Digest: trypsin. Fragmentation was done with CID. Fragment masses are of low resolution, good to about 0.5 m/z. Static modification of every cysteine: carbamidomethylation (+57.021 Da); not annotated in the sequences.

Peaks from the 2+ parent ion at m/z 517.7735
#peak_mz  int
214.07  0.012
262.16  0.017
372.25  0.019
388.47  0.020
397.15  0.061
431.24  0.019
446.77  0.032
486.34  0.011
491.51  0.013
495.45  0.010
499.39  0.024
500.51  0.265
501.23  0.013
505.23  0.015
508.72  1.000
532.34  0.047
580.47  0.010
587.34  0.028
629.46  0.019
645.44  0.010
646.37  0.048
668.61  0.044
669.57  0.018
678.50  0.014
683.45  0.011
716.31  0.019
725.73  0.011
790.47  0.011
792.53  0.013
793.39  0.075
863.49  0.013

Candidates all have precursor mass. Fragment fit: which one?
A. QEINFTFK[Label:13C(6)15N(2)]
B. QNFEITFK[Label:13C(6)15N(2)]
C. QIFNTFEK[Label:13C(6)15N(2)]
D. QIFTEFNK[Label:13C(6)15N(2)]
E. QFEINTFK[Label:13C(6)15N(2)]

Candidate C: QIFNTFEK[Label:13C(6)15N(2)]. The b and y ions that match come to 0 for A, 3 for B, 5 for C, 3 for D and 0 for E.

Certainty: firm
Interpreted peaks:
397.15 y6²⁺
508.72 p-H2O²⁺
532.34 y4
587.34 b5-NH3
646.37 y5
793.39 y6